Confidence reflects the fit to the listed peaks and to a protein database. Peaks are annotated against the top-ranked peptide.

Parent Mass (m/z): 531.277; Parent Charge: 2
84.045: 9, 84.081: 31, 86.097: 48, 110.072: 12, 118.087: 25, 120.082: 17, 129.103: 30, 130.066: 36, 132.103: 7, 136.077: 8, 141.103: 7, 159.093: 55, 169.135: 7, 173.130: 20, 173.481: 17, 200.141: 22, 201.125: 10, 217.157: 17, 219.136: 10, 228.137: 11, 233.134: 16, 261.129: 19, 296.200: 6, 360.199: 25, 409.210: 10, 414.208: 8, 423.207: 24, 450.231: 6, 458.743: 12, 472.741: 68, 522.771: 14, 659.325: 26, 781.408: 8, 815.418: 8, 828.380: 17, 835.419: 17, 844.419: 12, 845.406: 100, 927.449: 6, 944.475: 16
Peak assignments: 845.406 [b7], 159.093 [immonium W], 86.097 [immonium L/I], 659.325 [b6], 360.199 [b3], 118.087 [y1], 200.141 [internal VQ-CO], 261.129 [b2], 217.157 [y2], 828.380 [b7-NH3], 944.475 [b8], 233.134 [a2], 522.771 [precursor-NH3 2+], 228.137 [internal VQ], 84.045 [immonium Q-NH3], 781.408 [b7-CH4SO], 927.449 [b8-NH3], 296.200 [b3-CH4SO]
Proposed peptides:
* M[+15.9949]LVQGNWVV (0.99)
Mods: oxidation on M1; Chemical formula: C48H76N12O13S; Theoretical neutral mass: 1060.5376 Da; Explained intensity: 54%; Bond coverage: 5 of 8; Species: Homo sapiens; Precursor neutral mass: 1060.539 Da; Stretches of unproven order: M1-L2, Q4-N6

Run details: The sample was sourced from Homo sapiens. The sample: run type: fraction series; strain: SK-N-MC expressing HLA-A*02:01; material: cells; health: Ewing sarcoma; treatment: interferon gamma; dose: 100 IU/mL; time: 24 h; extract: HLA class I peptides (bb7.2 immunoprecipitation); fraction: 7. The peptides were not produced by a protease digestion step. Acquisition: HCD on Orbitrap Fusion.